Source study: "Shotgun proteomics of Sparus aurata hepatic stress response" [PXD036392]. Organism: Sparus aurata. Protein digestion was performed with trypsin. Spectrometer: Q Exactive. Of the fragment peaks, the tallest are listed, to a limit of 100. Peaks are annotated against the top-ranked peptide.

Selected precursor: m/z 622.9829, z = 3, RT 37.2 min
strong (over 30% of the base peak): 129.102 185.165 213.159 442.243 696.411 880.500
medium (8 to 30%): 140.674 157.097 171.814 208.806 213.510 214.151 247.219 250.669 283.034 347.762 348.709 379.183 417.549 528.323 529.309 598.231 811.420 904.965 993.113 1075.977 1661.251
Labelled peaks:
- 528.323: y5
- 696.411: y7
- 348.709: y7++
- 880.500: y9
- 213.159: b2
- 129.102: y1-H2O
- 185.165: a2
Best match: VLMEEGAGAEPSPAGARPK
Chance of being right: 60%
Close rivals: none in contention
Measured neutral mass: 1865.927 Da